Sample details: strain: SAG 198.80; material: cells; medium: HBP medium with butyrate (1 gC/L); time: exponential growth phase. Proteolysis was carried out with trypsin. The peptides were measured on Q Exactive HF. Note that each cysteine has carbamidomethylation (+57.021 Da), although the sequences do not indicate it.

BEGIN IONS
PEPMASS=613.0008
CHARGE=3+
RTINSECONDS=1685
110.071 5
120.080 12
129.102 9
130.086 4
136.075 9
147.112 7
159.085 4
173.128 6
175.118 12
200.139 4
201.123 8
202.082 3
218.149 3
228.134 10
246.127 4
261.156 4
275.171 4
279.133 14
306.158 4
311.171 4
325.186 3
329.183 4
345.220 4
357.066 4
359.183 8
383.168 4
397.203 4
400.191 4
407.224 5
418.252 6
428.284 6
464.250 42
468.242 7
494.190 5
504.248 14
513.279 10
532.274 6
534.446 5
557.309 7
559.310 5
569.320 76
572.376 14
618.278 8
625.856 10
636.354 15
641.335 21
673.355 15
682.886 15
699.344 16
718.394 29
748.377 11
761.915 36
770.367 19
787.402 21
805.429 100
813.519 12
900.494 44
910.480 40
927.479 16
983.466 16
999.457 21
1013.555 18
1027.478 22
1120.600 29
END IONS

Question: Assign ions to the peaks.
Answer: 175.118 y1, 418.252 y3, 359.183 y6 2+, 927.479 y8, 464.250 y8 2+, 569.320 y10 2+, 625.856 y11 2+, 682.886 y12 2+, 718.394 y13 2+, 761.915 y14 2+, 805.429 y15 2+, 228.134 b2, 699.344 y6-H2O, 910.480 y8-NH3, 1120.600 y10-NH3, 200.139 a2, 202.082 internal NS, 325.186 internal NIP

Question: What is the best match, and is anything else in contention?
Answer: LNSSANIPLPLPSDSRR (99%)

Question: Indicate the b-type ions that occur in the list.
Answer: b2.